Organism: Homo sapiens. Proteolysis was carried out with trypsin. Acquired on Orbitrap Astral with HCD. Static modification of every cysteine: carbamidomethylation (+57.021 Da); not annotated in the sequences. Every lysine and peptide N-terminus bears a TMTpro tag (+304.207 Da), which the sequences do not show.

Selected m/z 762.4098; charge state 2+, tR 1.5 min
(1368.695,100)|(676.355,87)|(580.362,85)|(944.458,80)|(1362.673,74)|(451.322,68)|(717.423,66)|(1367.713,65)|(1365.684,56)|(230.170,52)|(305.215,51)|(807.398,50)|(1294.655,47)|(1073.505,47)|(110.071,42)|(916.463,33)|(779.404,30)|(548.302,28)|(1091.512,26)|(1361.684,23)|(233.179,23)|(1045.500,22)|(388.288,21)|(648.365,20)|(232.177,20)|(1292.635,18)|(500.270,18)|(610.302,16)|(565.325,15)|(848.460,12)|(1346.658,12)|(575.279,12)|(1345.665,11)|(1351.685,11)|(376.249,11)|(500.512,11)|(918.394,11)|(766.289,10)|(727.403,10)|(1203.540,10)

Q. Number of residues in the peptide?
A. Peptide length = 8 residues.

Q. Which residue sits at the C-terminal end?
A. Lysine [K].

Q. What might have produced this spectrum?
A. GGEQMHEK
Estimated confidence: 99%
Close rivals: none found

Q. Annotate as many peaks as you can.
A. 451.322 = y1; 580.362 = y2; 717.423 = y3; 848.460 = y4; 548.302 = b3; 676.355 = b4; 807.398 = b5; 944.458 = b6; 1073.505 = b7; 648.365 = a4; 779.404 = a5; 916.463 = a6; 1045.500 = a7; 110.071 = immonium H; 305.215 = cleaved tag

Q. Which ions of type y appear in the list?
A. y1, y2, y3 and y4.